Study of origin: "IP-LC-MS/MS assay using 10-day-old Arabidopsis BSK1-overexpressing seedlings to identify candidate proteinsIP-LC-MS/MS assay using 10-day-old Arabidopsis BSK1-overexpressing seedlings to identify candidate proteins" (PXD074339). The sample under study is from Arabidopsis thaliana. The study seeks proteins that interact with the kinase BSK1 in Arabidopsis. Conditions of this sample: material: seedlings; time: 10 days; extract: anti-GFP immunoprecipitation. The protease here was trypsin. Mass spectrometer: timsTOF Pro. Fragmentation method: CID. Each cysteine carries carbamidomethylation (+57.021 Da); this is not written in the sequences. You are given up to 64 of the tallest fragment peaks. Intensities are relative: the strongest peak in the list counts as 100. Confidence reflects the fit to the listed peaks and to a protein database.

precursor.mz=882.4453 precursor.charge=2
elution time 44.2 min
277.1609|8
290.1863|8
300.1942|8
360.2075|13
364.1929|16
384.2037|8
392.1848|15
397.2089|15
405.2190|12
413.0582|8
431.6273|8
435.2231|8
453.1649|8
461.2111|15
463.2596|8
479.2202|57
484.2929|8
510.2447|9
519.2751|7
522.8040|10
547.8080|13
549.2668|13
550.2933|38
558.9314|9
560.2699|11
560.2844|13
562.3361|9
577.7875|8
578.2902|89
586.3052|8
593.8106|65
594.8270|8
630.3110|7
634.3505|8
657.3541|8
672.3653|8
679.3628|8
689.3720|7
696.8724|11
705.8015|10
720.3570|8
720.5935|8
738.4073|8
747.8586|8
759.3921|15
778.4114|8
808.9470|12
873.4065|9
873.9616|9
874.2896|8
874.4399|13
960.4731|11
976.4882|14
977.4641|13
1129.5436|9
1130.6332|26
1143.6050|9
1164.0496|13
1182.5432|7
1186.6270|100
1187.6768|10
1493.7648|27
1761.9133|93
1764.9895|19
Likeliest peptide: SYLDVPIGQEINSSGGK
How sure: probable
Modifications: none | Calculated mass: 1762.8737 Da | Error: +1.3 ppm | Cleavages seen: 6 of 16
Marked peaks:
b3 364.1929
int. YLD 392.1848
y5 435.2231
b4-H2O 461.2111
b4 479.2202
y6 549.2668
a5 550.2933
b5-H2O 560.2699
b5 578.2902
y12^2 593.8106
y13-H2O^2 634.3505
y10 976.4882
y12 1186.6270